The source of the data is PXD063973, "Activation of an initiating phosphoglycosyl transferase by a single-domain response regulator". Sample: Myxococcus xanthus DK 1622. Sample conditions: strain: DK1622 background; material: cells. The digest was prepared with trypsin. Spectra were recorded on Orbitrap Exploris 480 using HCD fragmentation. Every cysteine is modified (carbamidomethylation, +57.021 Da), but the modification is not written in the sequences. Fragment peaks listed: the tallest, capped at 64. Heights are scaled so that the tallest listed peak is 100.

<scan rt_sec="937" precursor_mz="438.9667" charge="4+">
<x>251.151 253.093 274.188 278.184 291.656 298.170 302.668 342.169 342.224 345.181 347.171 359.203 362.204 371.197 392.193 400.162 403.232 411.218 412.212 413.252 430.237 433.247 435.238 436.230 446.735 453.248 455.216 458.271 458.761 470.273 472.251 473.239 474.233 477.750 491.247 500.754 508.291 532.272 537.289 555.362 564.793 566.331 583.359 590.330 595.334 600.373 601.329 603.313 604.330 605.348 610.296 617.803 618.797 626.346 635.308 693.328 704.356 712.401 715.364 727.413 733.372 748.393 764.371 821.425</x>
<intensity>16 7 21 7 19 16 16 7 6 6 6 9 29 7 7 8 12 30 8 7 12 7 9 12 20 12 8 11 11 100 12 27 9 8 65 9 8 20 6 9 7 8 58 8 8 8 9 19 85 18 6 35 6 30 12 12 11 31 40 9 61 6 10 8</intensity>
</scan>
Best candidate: AGGAYVPIDHHYPAER [0.90]
PTMs: none; Theoretical neutral mass: 1751.8380 Da; Precursor error: -0.2 ppm; Share of listed intensity explained: 12%; Bond coverage: 5 of 15; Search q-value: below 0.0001; Precursor neutral mass: 1751.838 Da; Order not fixed by the main ion series: A1-V6, P7-D9, P13-R16
Interpreted peaks: 412.212 y10+++, 455.216 y7++, 472.251 y4, 491.247 b10++, 617.803 y10++, 635.308 y5
Another precursor seems to contribute: FDHPITAEEVR (3+, m/z 438.55): 274.188 y2, 400.162 b3, 403.232 y3, 532.272 y4, 603.313 y5, 610.296 b5, 704.356 y6